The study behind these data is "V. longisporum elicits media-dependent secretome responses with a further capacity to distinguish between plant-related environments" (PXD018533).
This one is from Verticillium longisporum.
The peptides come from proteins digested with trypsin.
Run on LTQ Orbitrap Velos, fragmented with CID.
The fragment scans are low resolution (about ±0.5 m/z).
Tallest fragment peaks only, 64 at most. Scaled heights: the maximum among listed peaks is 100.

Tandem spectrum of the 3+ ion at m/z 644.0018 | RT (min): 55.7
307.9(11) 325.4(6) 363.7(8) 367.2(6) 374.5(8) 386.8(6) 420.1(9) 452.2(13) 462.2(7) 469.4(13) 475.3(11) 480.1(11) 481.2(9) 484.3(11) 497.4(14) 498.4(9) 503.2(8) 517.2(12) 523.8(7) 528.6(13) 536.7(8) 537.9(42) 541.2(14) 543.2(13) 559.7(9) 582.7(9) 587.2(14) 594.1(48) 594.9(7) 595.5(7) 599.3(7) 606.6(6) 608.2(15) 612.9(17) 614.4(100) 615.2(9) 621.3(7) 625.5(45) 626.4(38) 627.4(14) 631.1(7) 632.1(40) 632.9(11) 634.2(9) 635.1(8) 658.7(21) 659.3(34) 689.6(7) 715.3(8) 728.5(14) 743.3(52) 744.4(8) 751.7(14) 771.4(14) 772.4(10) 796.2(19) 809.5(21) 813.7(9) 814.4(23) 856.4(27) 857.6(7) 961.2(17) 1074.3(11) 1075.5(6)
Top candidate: EQDEAAAVFILEPGATLR (90%)
Elemental formula: C85H136N22O29 | Error: -0.4 ppm | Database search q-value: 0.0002 | Measured neutral mass: 1928.984 Da | Residues whose order the peaks leave open: E1-A7, F9-I10, G14-A15, T16-R18
Explained peaks:
307.9(11)(y6^2) 325.4(6)(?) 363.7(8)(?) 367.2(6)(?) 374.5(8)(?) 386.8(6)(?) 420.1(9)(?) 452.2(13)(?) 462.2(7)(?) 469.4(13)(?) 475.3(11)(?) 480.1(11)(?) 481.2(9)(?) 484.3(11)(?) 497.4(14)(?) 498.4(9)(?) 503.2(8)(?) 517.2(12)(y5) 523.8(7)(?) 528.6(13)(?) 536.7(8)(?) 537.9(42)(b10^2) 541.2(14)(?) 543.2(13)(?) 559.7(9)(?) 582.7(9)(?) 587.2(14)(?) 594.1(48)(b11^2) 594.9(7)(?) 595.5(7)(?) 599.3(7)(y11-H2O^2) 606.6(6)(?) 608.2(15)(y11^2) 612.9(17)(?) 614.4(100)(y6) 615.2(9)(?) 621.3(7)(?) 625.5(45)(?) 626.4(38)(?) 627.4(14)(?) 631.1(7)(?) 632.1(40)(?) 632.9(11)(?) 634.2(9)(?) 635.1(8)(?) 658.7(21)(?) 659.3(34)(b12^2) 689.6(7)(?) 715.3(8)(b7) 728.5(14)(?) 743.3(52)(y7) 744.4(8)(y7+i) 751.7(14)(?) 771.4(14)(b15^2) 772.4(10)(?) 796.2(19)(?) 809.5(21)(?) 813.7(9)(?) 814.4(23)(b8) 856.4(27)(y8) 857.6(7)(y8+i) 961.2(17)(?) 1074.3(11)(b10) 1075.5(6)(b10+i)